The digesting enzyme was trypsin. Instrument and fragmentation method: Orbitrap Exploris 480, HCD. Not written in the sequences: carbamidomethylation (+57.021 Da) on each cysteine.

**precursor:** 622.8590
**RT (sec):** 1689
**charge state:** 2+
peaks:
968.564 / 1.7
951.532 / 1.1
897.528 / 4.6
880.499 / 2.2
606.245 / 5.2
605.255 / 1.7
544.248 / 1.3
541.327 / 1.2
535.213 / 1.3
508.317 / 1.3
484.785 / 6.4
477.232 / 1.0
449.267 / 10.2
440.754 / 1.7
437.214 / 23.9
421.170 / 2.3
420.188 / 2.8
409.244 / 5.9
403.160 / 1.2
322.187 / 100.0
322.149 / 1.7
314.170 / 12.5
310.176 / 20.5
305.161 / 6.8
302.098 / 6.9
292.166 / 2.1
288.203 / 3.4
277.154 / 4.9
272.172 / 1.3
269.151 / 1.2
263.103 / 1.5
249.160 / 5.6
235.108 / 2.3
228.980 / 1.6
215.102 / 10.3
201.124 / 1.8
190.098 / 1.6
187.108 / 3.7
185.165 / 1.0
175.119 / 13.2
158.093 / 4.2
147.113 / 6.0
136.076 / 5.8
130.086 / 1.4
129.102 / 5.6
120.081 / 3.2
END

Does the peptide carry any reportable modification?
None to report.

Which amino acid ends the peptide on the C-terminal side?
R = arginine.

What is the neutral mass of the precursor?
Result 1243.703 Da; calc: (m/z − 1.00728) × 2.

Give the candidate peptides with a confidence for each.
YLAPASITRPR [secure]

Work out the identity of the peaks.
136.076 imm Y
158.093 y1-NH3
175.119 y1
249.160 a2
272.172 y2
277.154 b2
440.754 y8-NH3++
449.267 y8++
484.785 y9++
541.327 y10++
880.499 y8-NH3
897.528 y8
951.532 y9-NH3
968.564 y9

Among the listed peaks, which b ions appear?
b2.

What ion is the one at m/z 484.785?
m/z 484.785 = y9++; the last 9 residues (APASITRPR), charge 2+.

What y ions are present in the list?
y1, y2, y8, y9 and y10.

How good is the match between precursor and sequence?
The theoretical value, m/z 622.8591, yields a relative error of -0.2 ppm.